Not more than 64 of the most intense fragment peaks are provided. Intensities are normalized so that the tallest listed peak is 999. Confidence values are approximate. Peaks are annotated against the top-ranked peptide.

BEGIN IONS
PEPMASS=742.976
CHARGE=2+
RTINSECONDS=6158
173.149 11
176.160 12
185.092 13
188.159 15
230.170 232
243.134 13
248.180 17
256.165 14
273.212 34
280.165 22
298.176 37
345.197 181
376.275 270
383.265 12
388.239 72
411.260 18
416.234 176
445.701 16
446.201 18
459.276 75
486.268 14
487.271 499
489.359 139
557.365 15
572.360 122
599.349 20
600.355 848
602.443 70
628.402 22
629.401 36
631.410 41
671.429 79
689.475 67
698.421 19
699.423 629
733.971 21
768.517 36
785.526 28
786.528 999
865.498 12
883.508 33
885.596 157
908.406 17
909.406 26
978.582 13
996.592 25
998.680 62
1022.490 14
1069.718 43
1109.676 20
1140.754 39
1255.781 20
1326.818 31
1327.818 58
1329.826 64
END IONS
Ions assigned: 376.275: y1 +K(tmt), 489.359: y2 +L, 602.443: y3 +L, 689.475: y4 +S, 786.528: y5 +P, 885.596: y6 +V, 998.680: y7 +L, 1069.718: y8 +A, 1140.754: y9 +A, 345.197: b1 +(tmt)-D, 416.234: b2 +A, 487.271: b3 +A, 600.355: b4 +L, 699.423: b5 +V, 883.508: b7 +PS, 996.592: b8 +L, 1109.676: b9 +L, 768.517: y5-H2O, 865.498: b7-H2O, 978.582: b8-H2O, 388.239: a2, 459.276: a3, 572.360: a4, 671.429: a5, 733.971: p-H2O++, 185.092: internal PS, 256.165: internal AAL, 280.165: internal PSL-H2O, 298.176: internal PSL, 411.260: internal PSLL, 230.170: tag ion
Suggested sequence: (tmt)-DAALVPSLLK(tmt)
Assignment confidence: 0.99
Intensity explained: 90%
Cleavages seen: 9 of 9
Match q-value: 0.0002
Protein: dynamin GTPase (Drp1, Q8IHG0)
Residues the ladder does not order: none

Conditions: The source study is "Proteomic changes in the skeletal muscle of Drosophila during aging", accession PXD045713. The analysed material came from Drosophila melanogaster. Recorded for this sample: run type: fraction series; strain: w1118; material: thorax (skeletal muscle), male; mixed conditions: age 1 week and 8 weeks; fraction: 2. The sample was digested using trypsin. Acquisition: HCD on Orbitrap Fusion.